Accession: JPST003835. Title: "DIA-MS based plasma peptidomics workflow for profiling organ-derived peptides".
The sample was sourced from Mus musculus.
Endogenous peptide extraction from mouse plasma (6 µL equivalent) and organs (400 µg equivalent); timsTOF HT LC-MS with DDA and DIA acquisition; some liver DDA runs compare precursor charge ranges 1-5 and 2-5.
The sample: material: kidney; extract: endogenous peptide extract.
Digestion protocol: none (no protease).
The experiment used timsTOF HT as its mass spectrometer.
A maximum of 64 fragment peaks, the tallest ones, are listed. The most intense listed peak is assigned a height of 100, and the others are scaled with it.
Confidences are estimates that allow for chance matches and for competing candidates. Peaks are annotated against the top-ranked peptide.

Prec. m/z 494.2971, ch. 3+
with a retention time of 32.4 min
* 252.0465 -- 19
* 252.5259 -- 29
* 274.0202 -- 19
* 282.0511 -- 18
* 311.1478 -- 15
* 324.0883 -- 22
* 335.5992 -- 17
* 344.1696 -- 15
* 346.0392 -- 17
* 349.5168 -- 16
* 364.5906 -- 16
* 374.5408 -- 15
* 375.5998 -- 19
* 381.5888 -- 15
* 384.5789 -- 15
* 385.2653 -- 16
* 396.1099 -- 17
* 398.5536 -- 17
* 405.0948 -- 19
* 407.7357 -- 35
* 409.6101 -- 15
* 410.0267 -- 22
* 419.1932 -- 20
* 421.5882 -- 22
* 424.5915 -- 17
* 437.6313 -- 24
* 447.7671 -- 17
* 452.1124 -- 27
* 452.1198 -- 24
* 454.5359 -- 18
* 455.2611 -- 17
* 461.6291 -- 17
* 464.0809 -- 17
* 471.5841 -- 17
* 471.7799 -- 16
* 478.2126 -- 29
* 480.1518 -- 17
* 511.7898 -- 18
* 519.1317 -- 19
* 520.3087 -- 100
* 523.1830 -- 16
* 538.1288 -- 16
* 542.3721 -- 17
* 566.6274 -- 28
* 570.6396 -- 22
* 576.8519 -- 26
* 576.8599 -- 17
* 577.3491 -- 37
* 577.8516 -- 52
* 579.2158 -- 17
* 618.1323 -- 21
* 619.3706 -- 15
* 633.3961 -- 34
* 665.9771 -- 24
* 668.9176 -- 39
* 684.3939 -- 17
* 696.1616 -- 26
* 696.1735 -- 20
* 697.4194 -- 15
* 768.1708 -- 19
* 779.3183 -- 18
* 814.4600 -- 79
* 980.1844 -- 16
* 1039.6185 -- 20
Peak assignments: 814.4600 = y7, 407.7357 = y7(2+), 471.7799 = y8(2+) +K, 1039.6185 = y9 +P, 520.3087 = y9(2+), 576.8519 = y10(2+) +L, 633.3961 = y11(2+) +L, 668.9176 = y12(2+) +A, 697.4194 = y13(2+) +G, 511.7898 = y9-NH3(2+)
Best candidate: SGALLPKPQMRGLL (0.99)
Formula: C66H117N19O17S; Calculated mass: 1479.8596 Da; Precursor error: +6.7 ppm; Bonds covered: 7 of 13; Protein match: Cytochrome c oxidase subunit 6C (Cox6c, Q9CPQ1); Protein's organism: Mus musculus